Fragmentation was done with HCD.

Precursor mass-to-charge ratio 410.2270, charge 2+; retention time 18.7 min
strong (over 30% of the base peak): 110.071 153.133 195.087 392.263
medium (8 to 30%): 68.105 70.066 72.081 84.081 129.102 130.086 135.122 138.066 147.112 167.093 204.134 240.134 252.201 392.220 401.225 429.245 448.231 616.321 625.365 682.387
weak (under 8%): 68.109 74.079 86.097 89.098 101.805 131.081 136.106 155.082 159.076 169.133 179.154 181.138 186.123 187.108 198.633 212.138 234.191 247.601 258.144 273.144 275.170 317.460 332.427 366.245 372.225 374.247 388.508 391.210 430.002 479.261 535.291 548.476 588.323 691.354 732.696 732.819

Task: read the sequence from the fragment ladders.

The precursor ion (m/z 410.2270, charge 2+) has a neutral mass of 818.439 Da.

Start at 19.018 (water plus a proton) and follow the y series from the C-terminus:
y1 147.112: +128.094 = K
y2 204.134: +57.022 = G
y3 275.170: +71.036 = A
y4 372.225: +97.055 = P
y5 429.245: +57.020 = G
y7 625.365: +196.120 = possibly P + V
y8 682.387: +57.022 = G
Gap between the last y ion and the whole peptide (MH+): 137.06 = H

b series, reading in from the N-terminus, initial value a proton (1.007):
b2 195.087: +194.080 = possibly G + H
b4 391.210: +196.123 = possibly P + V
b5 448.231: +57.021 = G
b7 616.321: +168.090 = possibly A + P
From the final b ion to the full peptide (MH+, water subtracted): 185.12 = possibly G + K

The steps fix HG(196.123 Da)GPAGK, where a mass stands for residues that they leave open.

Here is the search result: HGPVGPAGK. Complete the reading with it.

196.123 = PV (calculated 196.121)
The peptide's calculated mass is 818.440 Da.

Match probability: 99%
Assignments: 110.071 is H immonium; 195.087 is b2; 72.081 is V immonium; 682.387 is y8; 70.066 is P immonium; 204.134 is y2; 129.102 is y1-H2O; 429.245 is y5; 84.081 is K-NH3 immonium; 625.365 is y7; 448.231 is b5; 147.112 is y1; 130.086 is y1-NH3; 167.093 is a2; 401.225 is p-H2O++; 616.321 is b7; 186.123 is y2-H2O; 372.225 is y4; 273.144 is b6++; 588.323 is a7; 275.170 is y3; 187.108 is y2-NH3; 391.210 is b4; 155.082 is internal GP; 479.261 is internal PVGPAG; 258.144 is y3-NH3